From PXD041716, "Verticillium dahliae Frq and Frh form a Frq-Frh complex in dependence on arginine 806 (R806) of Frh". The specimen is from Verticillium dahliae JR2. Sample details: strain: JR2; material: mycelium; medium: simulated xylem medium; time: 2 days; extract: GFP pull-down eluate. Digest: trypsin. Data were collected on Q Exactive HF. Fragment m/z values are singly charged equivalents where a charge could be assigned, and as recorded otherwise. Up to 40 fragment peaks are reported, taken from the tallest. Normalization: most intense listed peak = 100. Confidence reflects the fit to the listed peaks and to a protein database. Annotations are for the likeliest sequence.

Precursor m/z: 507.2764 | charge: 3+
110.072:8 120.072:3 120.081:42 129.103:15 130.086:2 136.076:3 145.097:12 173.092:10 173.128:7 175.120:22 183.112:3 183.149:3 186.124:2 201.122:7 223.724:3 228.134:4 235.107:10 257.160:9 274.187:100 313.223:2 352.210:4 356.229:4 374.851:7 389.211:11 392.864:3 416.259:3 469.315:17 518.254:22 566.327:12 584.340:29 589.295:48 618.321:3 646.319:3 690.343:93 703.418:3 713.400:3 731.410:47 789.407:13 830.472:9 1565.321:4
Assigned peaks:
175.120  y1 +R
274.187  y2 +V
389.211  y3 +D
518.254  y4 +E
589.295  y5 +A
690.343  y6 +T
789.407  y7 +V
618.321  y11 2+
186.124  b2 +KG
356.229  b4 +VA
469.315  b5 +I
584.340  b6 +N[Deamidated]
731.410  b7 +F
830.472  b8 +V
257.160  y2-NH3
566.327  b6-H2O
713.400  b7-H2O
703.418  a7
145.097  int(TA-CO)
173.092  int(TA)
173.128  int(VT-CO)
183.112  int(VT-H2O)
201.122  int(VT)
228.134  int(GVA)
120.081  imm(F)
Assignment: KGVAIN[Deamidated]FVTAEDVR
Match probability: 99%
Not ruled out: none found
Modifications: deamidation on N6 | Explained intensity: 88% | Cleavages seen: 12 of 13 | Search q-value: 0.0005 | Source protein: ATP-dependent RNA helicase eIF4A (BJF96_g2161, A0A2J8CBQ1) | Protein's organism: Verticillium dahliae | Neutral mass: 1518.807 Da | Residues whose order the peaks leave open: K1-G2